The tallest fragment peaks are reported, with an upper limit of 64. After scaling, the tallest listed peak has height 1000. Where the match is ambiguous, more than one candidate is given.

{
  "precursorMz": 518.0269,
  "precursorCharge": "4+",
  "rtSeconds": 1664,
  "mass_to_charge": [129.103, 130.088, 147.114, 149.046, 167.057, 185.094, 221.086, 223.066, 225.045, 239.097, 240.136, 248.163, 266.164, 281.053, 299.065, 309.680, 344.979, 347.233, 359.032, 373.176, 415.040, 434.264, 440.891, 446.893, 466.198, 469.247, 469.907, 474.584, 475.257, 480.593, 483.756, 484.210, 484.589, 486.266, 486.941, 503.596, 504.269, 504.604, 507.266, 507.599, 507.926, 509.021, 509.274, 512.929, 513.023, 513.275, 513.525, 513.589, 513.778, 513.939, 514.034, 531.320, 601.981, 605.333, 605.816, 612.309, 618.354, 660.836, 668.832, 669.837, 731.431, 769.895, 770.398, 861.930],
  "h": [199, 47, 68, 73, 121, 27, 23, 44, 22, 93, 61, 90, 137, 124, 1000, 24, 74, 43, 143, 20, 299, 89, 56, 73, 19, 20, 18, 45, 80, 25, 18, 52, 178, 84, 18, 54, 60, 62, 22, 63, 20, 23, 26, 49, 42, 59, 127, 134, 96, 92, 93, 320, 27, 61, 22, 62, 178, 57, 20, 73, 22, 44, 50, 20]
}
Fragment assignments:
- y1-H2O, 129.103
- y1-NH3, 130.088
- y1, 147.114
- y2, 248.163
- y5++, 266.164
- y6++, 309.680
- y3, 347.233
- internal DKE, 373.176
- y4, 434.264
- b11+++, 446.893
- b4-H2O, 466.198
- b8++, 483.756
- b4, 484.210
- b12+++, 484.589
- precursor-H2O++++, 513.525
- precursor-NH3++++, 513.778
- precursor-NH3++++ isotope, 514.034
- y5, 531.320
- b5, 612.309
- y6, 618.354
- b11-H2O++, 660.836
- b11++, 669.837
- y7, 731.431
- b13++, 769.895
- b13++ isotope, 770.398
- b15++, 861.930
First choice: [-17.0265]-QDKEKPEKDKEISPSVTK
Confidence: 0.99
Next best: none in contention
Modifications: cyclisation to pyroglutamate on the N-terminus; Formula: C89H149N23O33; Share of listed intensity explained: 40%; Measured neutral mass: 2068.078 Da; Order not shown by the fragments: Q1-E4, P6-K8, D9-E11

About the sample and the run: Taxon: Homo sapiens. For digestion, trypsin was used. The peptide ions were fragmented by HCD.